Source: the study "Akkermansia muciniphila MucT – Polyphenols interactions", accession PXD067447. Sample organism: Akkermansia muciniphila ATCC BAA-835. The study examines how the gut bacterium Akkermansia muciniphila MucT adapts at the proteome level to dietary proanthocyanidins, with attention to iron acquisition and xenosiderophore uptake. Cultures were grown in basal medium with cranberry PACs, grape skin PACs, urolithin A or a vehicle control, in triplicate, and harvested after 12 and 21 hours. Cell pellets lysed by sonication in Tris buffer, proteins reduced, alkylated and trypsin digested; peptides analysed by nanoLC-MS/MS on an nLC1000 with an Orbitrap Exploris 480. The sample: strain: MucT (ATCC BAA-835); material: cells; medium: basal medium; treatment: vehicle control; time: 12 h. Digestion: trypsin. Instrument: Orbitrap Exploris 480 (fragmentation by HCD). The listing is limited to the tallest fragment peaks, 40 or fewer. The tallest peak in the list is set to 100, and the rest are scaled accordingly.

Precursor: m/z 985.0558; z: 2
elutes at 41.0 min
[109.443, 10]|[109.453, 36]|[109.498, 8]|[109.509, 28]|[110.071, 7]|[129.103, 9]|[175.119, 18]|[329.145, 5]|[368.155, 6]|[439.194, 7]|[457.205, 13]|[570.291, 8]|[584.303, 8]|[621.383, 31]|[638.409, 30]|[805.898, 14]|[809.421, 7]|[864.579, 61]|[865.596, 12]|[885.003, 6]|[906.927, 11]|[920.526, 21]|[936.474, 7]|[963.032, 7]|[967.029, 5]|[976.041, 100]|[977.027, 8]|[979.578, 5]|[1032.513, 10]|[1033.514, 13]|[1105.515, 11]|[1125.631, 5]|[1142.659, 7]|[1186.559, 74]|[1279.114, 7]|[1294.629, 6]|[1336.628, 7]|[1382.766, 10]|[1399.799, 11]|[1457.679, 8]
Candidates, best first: {"EAQGAIGTVYDLLPPRLR": "90%"}
Modifications: none
Precursor mass error: +9.0 ppm
Explained intensity: 50%
Cleavages seen: 9 of 17
From protein: Pseudouridine synthase (Amuc_0242, B2UMD6)
Residues: 88-105
Taxon: Akkermansia muciniphila
Measured neutral mass: 1968.097 Da
Fragment annotation: 175.119 (y1), 329.145 (b3), 368.155 (b4-H2O), 439.194 (b5-H2O), 457.205 (b5), 570.291 (b6), 638.409 (y5), 809.421 (b9-H2O), 864.579 (y7), 885.003 (y16(2+)), 920.526 (y17(2+)), 976.041 (precursor-H2O(2+)), 1105.515 (b11), 1125.631 (y9-NH3), 1142.659 (y9), 1382.766 (y12-NH3), 1399.799 (y12)